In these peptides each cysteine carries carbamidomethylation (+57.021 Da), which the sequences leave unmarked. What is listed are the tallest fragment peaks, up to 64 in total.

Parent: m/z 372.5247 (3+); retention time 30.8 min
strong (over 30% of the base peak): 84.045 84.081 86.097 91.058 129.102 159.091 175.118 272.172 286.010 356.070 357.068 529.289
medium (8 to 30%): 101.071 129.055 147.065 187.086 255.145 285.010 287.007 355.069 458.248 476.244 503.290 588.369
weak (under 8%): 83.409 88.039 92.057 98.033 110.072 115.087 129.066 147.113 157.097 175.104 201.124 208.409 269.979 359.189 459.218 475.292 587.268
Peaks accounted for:
y1 +R	175.12
y2 +P	272.17
y3 +W	458.25
y4 +A	529.29
b5	459.22
b6 +Q	587.27
y2-NH3	255.15
E-H2O immonium	84.05
K-NH3 immonium	84.08
Q immonium	101.07
W immonium	159.09
Peptide: KGESGQAWPR
Assignment confidence: 99%
Modified residues: none
Formula: C48H74N16O15
Bonds covered: 5 of 9
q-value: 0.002
From protein: Prostaglandin E synthase 3 (PTGES3, A0A674GN48)
Observed mass: 1114.552 Da
Residues the ladder does not order: K1-G5

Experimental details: The sample analysed here came from Taeniopygia guttata. Proteolysis was carried out with trypsin. Instrument: Q Exactive (fragmentation by HCD).